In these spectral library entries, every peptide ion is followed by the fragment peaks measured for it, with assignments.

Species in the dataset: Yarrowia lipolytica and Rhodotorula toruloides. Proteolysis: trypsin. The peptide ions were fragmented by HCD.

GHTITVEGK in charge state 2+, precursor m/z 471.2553
110.0703 20% <immonium H>
120.0796 16%
129.1012 23% <y1-H2O>
130.0849 14% <y1-NH3>
136.0745 7%
143.1167 25%
147.1116 20% <y1>
157.1328 9%
167.0917 18% <a2>
173.1272 10%
175.1185 8%
178.0606 16%
178.3199 20%
195.0864 100% <b2>
204.1332 43% <y2>
234.0977 9%
278.1230 9% <b3-H2O>
296.1343 16% <b3>
304.1992 10%
315.1667 14% <y3-H2O>
333.1754 12% <y3>
410.7688 8%
442.7445 9% <y8^2>
451.5986 16%
451.9315 8%
453.2481 7%
453.7368 24%
462.2494 82% <p-H2O^2>
464.9262 14%
533.2909 20% <y5>
591.3251 10% <b6-H2O>
591.8434 15%
607.3892 9%
611.8354 8%
612.3375 9%
646.3771 29% <y6>
720.3653 9% <b7-H2O>
729.4087 13% <y7-H2O>
747.4230 70% <y7>
786.3842 8%
Assignment confidence: very strong